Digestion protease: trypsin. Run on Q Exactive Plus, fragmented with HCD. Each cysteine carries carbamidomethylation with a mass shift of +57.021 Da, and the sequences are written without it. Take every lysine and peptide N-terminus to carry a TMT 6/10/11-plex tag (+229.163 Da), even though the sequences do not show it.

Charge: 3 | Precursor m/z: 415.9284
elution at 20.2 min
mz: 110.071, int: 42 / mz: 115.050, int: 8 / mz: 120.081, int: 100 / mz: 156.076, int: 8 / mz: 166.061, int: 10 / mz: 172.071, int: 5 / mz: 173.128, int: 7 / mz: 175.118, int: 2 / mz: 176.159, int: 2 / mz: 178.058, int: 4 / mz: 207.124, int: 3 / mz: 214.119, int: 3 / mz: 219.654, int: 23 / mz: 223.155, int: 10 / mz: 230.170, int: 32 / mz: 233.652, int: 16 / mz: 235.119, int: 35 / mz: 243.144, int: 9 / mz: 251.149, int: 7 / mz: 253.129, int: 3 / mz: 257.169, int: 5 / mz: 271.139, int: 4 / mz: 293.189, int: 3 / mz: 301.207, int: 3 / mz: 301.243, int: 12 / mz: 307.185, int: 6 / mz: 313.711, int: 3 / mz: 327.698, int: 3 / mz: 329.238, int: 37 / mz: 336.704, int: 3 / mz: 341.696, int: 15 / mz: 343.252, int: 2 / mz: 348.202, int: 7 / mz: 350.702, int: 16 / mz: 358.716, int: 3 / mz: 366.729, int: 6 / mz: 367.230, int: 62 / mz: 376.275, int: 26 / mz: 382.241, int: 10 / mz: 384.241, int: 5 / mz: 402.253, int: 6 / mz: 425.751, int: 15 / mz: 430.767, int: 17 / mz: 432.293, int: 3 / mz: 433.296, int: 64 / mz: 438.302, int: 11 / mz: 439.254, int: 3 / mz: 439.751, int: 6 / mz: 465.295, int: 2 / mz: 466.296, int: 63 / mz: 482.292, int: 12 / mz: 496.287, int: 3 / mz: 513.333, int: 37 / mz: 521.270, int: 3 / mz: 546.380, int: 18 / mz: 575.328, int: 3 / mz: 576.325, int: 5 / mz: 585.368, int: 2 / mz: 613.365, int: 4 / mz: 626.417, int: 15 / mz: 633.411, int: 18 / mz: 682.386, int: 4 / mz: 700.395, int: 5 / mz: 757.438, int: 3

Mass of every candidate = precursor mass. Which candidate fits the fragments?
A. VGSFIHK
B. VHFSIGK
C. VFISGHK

The answer is VHFSIGK, option B. How many b and y ions does each candidate match? 7 for A, 11 for B and 4 for C.

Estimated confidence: 99%
Explained peaks: 376.275 -> y_1, 433.296 -> y_2, 546.380 -> y_3, 633.411 -> y_4, 329.238 -> b_1, 466.296 -> b_2, 233.652 -> b_2++, 613.365 -> b_3, 307.185 -> b_3++, 700.395 -> b_4, 350.702 -> b_4++, 682.386 -> b_4-H2O, 341.696 -> b_4-H2O++, 301.243 -> a_1, 438.302 -> a_2, 585.368 -> a_3, 110.071 -> imm. H, 120.081 -> imm. F, 230.170 -> intact tag